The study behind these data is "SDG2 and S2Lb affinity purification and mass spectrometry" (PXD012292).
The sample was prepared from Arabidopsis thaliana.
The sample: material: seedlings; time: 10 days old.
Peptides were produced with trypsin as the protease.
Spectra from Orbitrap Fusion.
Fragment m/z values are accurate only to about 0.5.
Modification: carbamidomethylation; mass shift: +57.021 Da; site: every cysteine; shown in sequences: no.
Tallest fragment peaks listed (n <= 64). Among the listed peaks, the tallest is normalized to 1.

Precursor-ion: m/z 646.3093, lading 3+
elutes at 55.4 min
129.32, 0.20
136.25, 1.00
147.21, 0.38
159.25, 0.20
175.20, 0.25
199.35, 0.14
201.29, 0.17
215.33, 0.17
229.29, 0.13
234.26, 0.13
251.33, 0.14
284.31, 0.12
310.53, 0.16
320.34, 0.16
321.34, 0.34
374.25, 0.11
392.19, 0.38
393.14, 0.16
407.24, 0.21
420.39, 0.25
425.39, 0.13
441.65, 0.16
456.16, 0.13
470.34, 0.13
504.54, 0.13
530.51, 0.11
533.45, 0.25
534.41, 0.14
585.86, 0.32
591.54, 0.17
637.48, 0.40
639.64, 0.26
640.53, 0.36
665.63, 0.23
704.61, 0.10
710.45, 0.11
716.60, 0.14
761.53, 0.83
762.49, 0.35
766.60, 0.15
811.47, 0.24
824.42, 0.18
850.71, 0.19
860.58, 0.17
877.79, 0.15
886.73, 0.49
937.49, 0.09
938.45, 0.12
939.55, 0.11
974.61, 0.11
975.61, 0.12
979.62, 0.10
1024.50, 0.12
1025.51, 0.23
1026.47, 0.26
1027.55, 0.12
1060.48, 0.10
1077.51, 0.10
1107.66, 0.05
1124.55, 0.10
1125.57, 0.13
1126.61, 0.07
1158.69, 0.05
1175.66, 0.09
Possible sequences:
#1 SSYSSSYSNNVDLLVSSK, near certain, 99%
Monoisotopic mass: 1935.9062 Da | Precursor mass error: -0.0 ppm | Share of listed intensity explained: 40% | Backbone bonds with an ion: 10 of 17
What each peak is: {"imm(Y)": 136.25, "y1": 147.21, "b2": 175.20, "y2": 234.26, "y3": 321.34, "b4-H2O": 407.24, "y4": 420.39, "b4 or b8(2+)": 425.39, "b10-H2O(2+)": 530.51, "y5": 533.45, "b12-H2O(2+)": 637.48, "p-H2O(3+)": 640.53, "y13-H2O(2+)": 704.61, "y7": 761.53, "y8": 860.58, "y9": 974.61, "b10": 1077.51, "y11": 1175.66}